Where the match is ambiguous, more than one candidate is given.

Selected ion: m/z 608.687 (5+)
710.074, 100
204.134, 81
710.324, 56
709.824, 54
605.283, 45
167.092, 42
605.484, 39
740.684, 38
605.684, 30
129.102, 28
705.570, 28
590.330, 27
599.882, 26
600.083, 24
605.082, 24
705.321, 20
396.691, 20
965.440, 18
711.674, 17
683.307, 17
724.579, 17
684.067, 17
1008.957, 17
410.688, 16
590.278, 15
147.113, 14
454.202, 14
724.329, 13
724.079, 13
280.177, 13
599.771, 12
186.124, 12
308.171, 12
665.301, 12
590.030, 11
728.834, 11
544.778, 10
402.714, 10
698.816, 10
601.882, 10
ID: (+57.02)-HLNSSSHSGESPVREGGETTETRVEDGK - long shot, 25%; or H(+57.02)LNSSSHSGESPVREGGETTETRVEDGK - long shot, 10%
Marked peaks (best match):
129.10 → y1-H2O
147.11 → y1
167.09 → a1
186.12 → y2-H2O
204.13 → y2
280.18 → a2
308.17 → b2
402.71 → y7++
410.69 → b7++
454.20 → b8++
605.08 → precursor-H2O^5
605.28 → precursor-NH3^5
605.48 → precursor-NH3^5 isotope
605.68 → precursor-NH3^5 2nd isotope
665.30 → b6-H2O
683.31 → b6
711.67 → y20+++
740.68 → y21+++

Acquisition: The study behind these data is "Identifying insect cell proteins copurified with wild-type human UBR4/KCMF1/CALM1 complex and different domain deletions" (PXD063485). In terms of species, the sample is from Trichoplusia ni. Experimental condition: strain: High Five cells; material: purified recombinant human UBR4/KCMF1/CALM1 complex with copurified insect proteins; extract: HisTrap affinity and size-exclusion purification. Protease for the digest: trypsin. Tandem mass spectra were obtained on Orbitrap Exploris 480 by means of HCD fragmentation.